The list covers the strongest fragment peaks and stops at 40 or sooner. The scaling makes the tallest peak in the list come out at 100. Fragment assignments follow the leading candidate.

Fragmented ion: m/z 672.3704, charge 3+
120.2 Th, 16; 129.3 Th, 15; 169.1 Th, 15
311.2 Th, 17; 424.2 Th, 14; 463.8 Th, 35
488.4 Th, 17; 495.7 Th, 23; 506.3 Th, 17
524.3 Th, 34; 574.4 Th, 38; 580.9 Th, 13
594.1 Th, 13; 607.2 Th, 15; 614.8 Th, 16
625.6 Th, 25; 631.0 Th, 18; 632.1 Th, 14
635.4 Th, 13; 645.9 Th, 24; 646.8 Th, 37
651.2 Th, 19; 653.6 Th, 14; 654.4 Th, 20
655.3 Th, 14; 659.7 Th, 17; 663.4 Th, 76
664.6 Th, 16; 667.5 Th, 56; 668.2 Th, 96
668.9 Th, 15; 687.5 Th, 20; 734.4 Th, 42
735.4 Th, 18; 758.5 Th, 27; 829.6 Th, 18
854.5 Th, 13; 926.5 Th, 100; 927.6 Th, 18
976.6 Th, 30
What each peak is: 574.4 (y5); 687.5 (y6); 758.5 (y7); 829.6 (y8); 926.5 (y9); 463.8 (y9^2+); 524.3 (b5); 311.2 (b6^2+); 734.4 (b7); 976.6 (b9); 594.1 (b11^2+); 506.3 (b5-H2O); 735.4 (b7 13C); 927.6 (y9 13C)
Matches:
1. HDATVPLLELPAALAEQAR	99%
PTMs: none | Molecular formula: C89H147N25O28 | Monoisotopic mass: 2014.0847 Da | Bonds covered: 9 of 18 | Source protein: 2-oxoglutarate-dependent ethylene/succinate-forming enzyme (BK022_21490, A0A1S1P1W7) | Taxon: Methylorubrum extorquens | Precursor neutral mass: 2014.089 Da | Order not fixed by the main ion series: H1-V5, L8-E9, A15-R19

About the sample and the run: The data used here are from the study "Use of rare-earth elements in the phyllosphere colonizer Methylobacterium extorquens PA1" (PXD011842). Sample species: Methylorubrum extorquens PA1. Protease: trypsin. Data were collected with HCD fragmentation on Orbitrap Fusion. MS2 resolution: low (0.5 m/z tolerance).